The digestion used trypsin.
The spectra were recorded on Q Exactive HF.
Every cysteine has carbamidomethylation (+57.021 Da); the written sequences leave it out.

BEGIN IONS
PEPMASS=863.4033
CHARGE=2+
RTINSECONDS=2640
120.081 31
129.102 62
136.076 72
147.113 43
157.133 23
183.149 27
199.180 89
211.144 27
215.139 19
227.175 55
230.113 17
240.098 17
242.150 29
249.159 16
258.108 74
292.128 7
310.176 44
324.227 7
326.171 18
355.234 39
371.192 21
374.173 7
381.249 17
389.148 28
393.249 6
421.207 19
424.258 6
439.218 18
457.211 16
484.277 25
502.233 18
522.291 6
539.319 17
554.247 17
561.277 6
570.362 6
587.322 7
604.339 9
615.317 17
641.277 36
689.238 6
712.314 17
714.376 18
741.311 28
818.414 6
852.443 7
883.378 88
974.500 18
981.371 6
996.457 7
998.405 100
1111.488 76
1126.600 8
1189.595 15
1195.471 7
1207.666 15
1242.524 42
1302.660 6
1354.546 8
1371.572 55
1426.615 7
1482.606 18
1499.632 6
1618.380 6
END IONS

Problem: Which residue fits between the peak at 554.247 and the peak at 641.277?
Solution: A difference of 87.030 is observed; it matches serine (S), residue mass 87.032.

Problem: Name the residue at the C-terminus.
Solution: Lysine, K.

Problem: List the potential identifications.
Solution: LLQEMIDGNASDEYK 0.99

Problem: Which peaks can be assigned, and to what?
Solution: 147.113 -> y1 | 310.176 -> y2 | 439.218 -> y3 | 554.247 -> y4 | 641.277 -> y5 | 712.314 -> y6 | 883.378 -> y8 | 998.405 -> y9 | 1111.488 -> y10 | 1242.524 -> y11 | 1371.572 -> y12 | 1499.632 -> y13 | 227.175 -> b2 | 355.234 -> b3 | 484.277 -> b4 | 615.317 -> b5 | 129.102 -> y1-H2O | 421.207 -> y3-H2O | 981.371 -> y9-NH3 | 1354.546 -> y12-NH3 | 1482.606 -> y13-NH3 | 741.311 -> y13-H2O++ | 199.180 -> a2 | 587.322 -> a5 | 230.113 -> int QE-CO | 240.098 -> int QE-H2O | 242.150 -> int LQ | 258.108 -> int QE | 371.192 -> int LQE | 374.173 -> int EMI | 389.148 -> int QEM | 502.233 -> int LQEM | 136.076 -> imm(Y)

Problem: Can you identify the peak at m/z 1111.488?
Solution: What appears at m/z 1111.488 is y10, namely the last 10 residues (IDGNASDEYK), charge 1+.

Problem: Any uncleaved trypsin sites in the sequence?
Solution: No missed cleavages.

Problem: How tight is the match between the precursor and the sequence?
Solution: Expected m/z 863.4036; deviation -0.4 ppm.

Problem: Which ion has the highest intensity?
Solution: For m/z 998.405, the assignment is y9: the last 9 residues (DGNASDEYK), charge 1+.